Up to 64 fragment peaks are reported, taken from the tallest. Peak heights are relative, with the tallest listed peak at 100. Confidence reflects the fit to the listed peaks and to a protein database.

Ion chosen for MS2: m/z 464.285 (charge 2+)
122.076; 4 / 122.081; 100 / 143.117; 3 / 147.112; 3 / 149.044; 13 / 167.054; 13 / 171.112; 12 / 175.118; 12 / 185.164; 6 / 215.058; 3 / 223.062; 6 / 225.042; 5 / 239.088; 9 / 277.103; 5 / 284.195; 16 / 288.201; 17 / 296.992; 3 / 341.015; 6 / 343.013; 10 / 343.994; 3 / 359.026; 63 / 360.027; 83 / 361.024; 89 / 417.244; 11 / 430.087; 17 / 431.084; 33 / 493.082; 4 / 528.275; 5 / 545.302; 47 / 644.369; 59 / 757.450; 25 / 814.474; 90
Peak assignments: 175.118: y1; 288.201: y2; 417.244: y3; 545.302: y4; 644.369: y5; 757.450: y6; 814.474: y7; 171.112: b2; 284.195: b3; 528.275: y4-NH3; 143.117: a2
Proposed peptide: IGLVQELR
Confidence: 99%
Mods: none
Molecular formula: C41H74N12O12
Bond coverage: 7 of 7
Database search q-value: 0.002
Source protein: Cilia- and flagella-associated protein 91 (SS50377_13247, V6LPY8)
Neutral mass: 926.555 Da

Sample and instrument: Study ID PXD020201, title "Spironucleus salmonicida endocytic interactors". Material from Spironucleus salmonicida was analysed. The sample: extract: native anti-HA co-immunoprecipitation eluate. Peptides were produced with trypsin as the protease. Tandem mass spectra were obtained on Orbitrap Fusion Lumos.